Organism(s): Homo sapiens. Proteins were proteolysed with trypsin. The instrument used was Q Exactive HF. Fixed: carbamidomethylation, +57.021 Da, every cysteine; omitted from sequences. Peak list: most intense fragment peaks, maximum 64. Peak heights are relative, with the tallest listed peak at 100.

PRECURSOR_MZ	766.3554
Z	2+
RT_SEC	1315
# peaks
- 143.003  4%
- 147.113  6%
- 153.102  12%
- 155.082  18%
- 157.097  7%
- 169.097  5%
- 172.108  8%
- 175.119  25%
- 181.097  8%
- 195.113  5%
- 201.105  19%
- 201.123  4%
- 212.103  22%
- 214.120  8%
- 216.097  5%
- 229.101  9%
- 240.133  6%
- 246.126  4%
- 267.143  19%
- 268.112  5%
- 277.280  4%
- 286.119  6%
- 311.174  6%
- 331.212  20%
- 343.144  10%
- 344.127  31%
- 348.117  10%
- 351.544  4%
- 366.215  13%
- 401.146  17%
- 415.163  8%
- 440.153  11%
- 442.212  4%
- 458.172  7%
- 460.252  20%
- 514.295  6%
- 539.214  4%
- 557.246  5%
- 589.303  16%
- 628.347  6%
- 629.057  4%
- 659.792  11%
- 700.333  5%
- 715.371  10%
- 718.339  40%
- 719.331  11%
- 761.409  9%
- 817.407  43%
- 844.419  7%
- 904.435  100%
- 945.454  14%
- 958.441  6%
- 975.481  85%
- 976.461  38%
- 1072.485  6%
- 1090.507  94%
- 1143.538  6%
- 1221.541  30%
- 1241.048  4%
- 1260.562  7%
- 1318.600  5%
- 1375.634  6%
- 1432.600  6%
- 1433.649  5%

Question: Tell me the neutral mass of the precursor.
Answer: Take the m/z, subtract 1.00728, multiply what remains by 2, and you get 1530.696 Da.

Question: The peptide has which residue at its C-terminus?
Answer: R, arginine.

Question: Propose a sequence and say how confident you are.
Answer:
  VGGPMDASVEEEGVR, 99%

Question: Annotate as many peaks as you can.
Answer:
- 175.119: y(1)
- 331.212: y(3)
- 460.252: y(4)
- 589.303: y(5)
- 718.339: y(6)
- 817.407: y(7)
- 904.435: y(8)
- 975.481: y(9)
- 1090.507: y(10)
- 1221.541: y(11)
- 1318.600: y(12)
- 659.792: y(12)²⁺
- 1375.634: y(13)
- 157.097: b(2)
- 214.120: b(3)
- 311.174: b(4)
- 442.212: b(5)
- 557.246: b(6)
- 700.333: y(6)-H2O
- 958.441: y(9)-NH3
- 1072.485: y(10)-H2O
- 155.082: GP internal
- 201.105: PM-CO internal
- 212.103: GGP internal
- 229.101: PM internal
- 343.144: GGPM internal
- 344.127: PMD internal
- 415.163: PMDA internal

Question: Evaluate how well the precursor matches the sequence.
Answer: The deviation from the calculated m/z of 766.3565 is -1.4 ppm.